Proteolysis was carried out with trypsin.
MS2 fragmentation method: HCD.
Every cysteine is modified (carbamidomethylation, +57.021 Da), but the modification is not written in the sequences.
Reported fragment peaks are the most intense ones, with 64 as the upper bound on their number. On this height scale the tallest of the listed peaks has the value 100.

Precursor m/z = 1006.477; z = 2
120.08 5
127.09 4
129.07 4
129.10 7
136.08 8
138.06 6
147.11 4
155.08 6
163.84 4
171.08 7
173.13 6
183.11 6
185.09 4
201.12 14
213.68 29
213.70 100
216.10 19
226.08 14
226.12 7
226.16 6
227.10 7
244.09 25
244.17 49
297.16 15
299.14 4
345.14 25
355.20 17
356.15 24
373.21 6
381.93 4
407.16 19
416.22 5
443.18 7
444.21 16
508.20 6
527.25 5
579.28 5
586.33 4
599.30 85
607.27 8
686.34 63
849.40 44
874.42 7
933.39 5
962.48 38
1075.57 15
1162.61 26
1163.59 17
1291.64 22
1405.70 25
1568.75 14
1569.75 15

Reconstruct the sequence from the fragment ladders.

The 2+ precursor at m/z 1006.477 corresponds to a neutral mass of 2010.939 Da.

y ladder (C-terminus first), start = water + proton (19.018):
y1 147.11: +128.09 = K
y2 244.17: +97.06 = P
y3 373.21: +129.04 = E
y5 599.30: +226.09 = tentatively E + P, order unknown
y6 686.34: +87.04 = S
y7 849.40: +163.06 = Y
y8 962.48: +113.08 = L/I
y9 1075.57: +113.09 = L/I
y10 1162.61: +87.04 = S
y11 1291.64: +129.03 = E
y12 1405.70: +114.06 = N
y13 1568.75: +163.05 = Y
The last y ion falls 443.20 short of MH+, which corresponds to a gap of unknown composition

In the b series, reading runs from the N-terminus and begins at a proton (1.007):
b2 201.12: +200.11 = tentatively L/I + S, or T + V, order unknown
b4 444.21: +243.09 = tentatively D + Q, or E + N, or G + W, order unknown
b5 607.27: +163.06 = Y

These singly charged ions give only part of the sequence: [200.11][243.09]YNESLLYS[226.09]EPK. Mass does not tell L from I, so L stands for either.

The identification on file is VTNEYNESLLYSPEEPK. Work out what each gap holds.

- VT: calculated 200.116, observed 200.11
- NE: calculated 243.086, observed 243.09
- PE: calculated 226.095, observed 226.09
Its calculated mass is 2010.942 Da, and the precursor gives 2010.939.

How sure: 0.99
Marked peaks:
y5	599.30
y6	686.34
y2	244.17
y7	849.40
y8	962.48
y10	1162.61
internal NE	244.09
y12	1405.70
internal TNE	345.14
internal PEE	356.15
y11	1291.64
internal TN	216.10
internal NEY	407.16
y3-H2O	355.20
b4	444.21
y13 iso1	1569.75
y9	1075.57
b3-H2O	297.16
y13	1568.75
b2	201.12
internal NE-H2O	226.08
b5	607.27
immonium Y	136.08
internal SPEE	443.18
internal PE	227.10
y1-H2O	129.10
a2	173.13
y3	373.21
internal TNEY	508.20
b2-H2O	183.11
y2-H2O	226.16
a5	579.28
a4	416.22
y1	147.11
internal SP	185.09